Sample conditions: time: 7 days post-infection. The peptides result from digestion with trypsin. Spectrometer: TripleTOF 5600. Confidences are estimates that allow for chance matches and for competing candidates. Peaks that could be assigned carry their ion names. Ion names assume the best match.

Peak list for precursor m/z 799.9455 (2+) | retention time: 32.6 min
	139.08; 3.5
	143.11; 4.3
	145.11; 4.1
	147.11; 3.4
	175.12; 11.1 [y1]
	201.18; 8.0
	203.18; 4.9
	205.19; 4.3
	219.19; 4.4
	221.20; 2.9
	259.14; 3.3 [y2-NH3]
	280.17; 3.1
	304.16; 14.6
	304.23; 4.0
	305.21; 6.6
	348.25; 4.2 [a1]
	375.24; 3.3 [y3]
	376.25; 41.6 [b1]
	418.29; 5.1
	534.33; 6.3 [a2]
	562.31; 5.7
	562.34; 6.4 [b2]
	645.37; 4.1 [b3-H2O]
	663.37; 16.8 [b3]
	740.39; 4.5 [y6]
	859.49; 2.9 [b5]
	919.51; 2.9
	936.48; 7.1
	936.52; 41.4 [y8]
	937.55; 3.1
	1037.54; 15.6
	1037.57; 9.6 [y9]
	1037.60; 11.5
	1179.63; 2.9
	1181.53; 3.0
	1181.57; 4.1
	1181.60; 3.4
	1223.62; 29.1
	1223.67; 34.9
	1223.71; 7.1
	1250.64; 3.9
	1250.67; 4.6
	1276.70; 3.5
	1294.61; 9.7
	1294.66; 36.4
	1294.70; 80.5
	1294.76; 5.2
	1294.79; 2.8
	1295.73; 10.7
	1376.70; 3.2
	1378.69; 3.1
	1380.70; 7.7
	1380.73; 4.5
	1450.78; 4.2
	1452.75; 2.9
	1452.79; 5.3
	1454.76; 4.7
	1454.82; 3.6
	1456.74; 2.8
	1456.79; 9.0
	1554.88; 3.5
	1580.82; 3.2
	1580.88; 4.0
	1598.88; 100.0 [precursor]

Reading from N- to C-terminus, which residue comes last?
Arginine (R).

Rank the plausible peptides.
[+304.2054]-AWTPVTYTVTR
Conf.: 0.99

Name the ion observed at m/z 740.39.
m/z 740.39 = y6; the last 6 residues (TYTVTR), charge 1+.

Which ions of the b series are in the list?
b1, b2, b3 and b5.

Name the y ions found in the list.
y1, y3, y6, y8 and y9.

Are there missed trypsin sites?
None present.